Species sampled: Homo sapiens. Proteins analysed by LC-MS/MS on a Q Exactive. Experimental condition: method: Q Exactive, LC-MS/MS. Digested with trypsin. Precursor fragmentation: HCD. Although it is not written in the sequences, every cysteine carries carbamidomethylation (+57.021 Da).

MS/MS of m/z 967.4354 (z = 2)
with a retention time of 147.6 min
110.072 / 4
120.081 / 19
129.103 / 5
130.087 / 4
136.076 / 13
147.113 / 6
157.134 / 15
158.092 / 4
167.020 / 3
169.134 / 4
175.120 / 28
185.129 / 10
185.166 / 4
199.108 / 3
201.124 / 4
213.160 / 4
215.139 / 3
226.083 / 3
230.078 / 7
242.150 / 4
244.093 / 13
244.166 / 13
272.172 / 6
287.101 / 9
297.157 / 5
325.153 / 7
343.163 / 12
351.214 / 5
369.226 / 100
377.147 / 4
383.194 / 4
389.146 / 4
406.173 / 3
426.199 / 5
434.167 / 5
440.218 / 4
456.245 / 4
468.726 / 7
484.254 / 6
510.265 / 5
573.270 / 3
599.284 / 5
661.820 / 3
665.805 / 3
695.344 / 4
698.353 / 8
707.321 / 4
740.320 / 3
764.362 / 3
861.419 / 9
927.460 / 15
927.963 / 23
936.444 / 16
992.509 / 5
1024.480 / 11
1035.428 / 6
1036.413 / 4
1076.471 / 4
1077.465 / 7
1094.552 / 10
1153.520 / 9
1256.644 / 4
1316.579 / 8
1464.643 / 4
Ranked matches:
1. ALGN(+0.98)NFYEYYVDDPPR [tentative, 50%]
2. ALGNN(+0.98)FYEYYVDDPPR [tentative, 50%]
Protein: GTP cyclohydrolase 1 feedback regulatory protein (GCHFR, P30047)
Position in protein: 39-54
Neutral mass: 1932.856 Da
Identified fragments for the first candidate:
120.081 imm F
136.076 imm Y
157.134 a2
158.092 y1-NH3
175.120 y1
185.129 b2
230.078 internal-N(+0.98)N
242.150 b3
272.172 y2
287.101 internal-GN(+0.98)N
351.214 y3-H2O
369.226 y3
377.147 internal-N(+0.98)NF
434.167 internal-GN(+0.98)NF
484.254 y4
599.284 y5
698.353 y6
861.419 y7
1024.480 y8
1153.520 y9
1316.579 y10